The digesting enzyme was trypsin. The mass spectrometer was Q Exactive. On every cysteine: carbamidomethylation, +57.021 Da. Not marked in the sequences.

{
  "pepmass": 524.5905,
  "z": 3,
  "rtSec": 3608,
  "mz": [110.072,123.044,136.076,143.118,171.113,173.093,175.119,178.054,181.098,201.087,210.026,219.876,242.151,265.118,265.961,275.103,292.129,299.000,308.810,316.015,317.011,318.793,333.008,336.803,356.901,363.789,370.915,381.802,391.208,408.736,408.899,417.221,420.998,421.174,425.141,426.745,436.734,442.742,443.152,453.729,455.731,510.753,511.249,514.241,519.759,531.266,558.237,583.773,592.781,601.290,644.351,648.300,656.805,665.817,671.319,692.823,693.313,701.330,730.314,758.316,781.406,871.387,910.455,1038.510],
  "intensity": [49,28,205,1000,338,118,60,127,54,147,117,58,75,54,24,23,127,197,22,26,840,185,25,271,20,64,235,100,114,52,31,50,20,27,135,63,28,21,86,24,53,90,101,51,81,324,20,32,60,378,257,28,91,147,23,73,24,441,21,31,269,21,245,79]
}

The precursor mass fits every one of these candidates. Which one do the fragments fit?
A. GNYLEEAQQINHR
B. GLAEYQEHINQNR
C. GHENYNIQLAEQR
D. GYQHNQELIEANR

Answer: B

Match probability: 0.99
Fragment ions: 175.12 (y1) | 417.22 (y3) | 531.27 (y4) | 644.35 (y5) | 781.41 (y6) | 391.21 (y6++) | 910.46 (y7) | 455.73 (y7++) | 1038.51 (y8) | 519.76 (y8++) | 601.29 (y9++) | 665.82 (y10++) | 701.33 (y11++) | 171.11 (b2) | 242.15 (b3) | 514.24 (y4-NH3) | 510.75 (y8-H2O++) | 511.25 (y8-NH3++) | 592.78 (y9-NH3++) | 656.81 (y10-H2O++) | 692.82 (y11-NH3++) | 143.12 (a2) | 173.09 (AE-CO internal) | 201.09 (AE internal) | 292.13 (YQ internal) | 421.17 (EYQ internal) | 110.07 (H immonium) | 136.08 (Y immonium)